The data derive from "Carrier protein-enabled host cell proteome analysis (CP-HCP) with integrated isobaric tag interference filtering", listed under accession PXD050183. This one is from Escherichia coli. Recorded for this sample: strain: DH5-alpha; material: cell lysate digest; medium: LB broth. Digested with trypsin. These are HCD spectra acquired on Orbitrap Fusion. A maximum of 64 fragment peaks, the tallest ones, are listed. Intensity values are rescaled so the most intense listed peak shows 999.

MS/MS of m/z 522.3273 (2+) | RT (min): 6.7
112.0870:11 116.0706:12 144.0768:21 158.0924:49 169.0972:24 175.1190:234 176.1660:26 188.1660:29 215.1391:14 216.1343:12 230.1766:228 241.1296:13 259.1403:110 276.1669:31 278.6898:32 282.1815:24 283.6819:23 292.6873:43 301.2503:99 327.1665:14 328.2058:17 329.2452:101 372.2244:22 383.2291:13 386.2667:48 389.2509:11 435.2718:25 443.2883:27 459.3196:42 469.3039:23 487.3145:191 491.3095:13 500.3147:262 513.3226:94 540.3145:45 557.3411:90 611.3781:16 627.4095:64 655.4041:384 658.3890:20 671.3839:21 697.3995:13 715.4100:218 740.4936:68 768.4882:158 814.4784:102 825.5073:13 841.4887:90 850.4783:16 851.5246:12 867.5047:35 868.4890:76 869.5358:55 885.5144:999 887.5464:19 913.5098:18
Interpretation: (+229.16)-VGTPAITR
Confidence: 0.99
Modifications: a TMT 6/10/11-plex tag on the N-terminus
Molecular formula: C43[13C]4H83N12[15N]O13
Theoretical neutral mass: 1042.6338 Da
Precursor error: +6.0 ppm
Intensity explained: 37%
Bond coverage: 6 of 7
Precursor neutral mass: 1042.640 Da
Stretches of unproven order: P4-A5
Annotated peaks: 175.1190 -> y1, 276.1669 -> y2, 389.2509 -> y3, 557.3411 -> y5, 658.3890 -> y6, 715.4100 -> y7, 655.4041 -> b5, 768.4882 -> b6, 869.5358 -> b7, 158.0924 -> y1-NH3, 259.1403 -> y2-NH3, 372.2244 -> y3-NH3, 540.3145 -> y5-NH3, 697.3995 -> y7-H2O, 851.5246 -> b7-H2O, 513.3226 -> prec-H2O^2+, 169.0972 -> int(PA), 215.1391 -> int(IT), 282.1815 -> int(PAI), 327.1665 -> int(GTPA), 383.2291 -> int(TPAI), 112.0870 -> imm(R-NH3)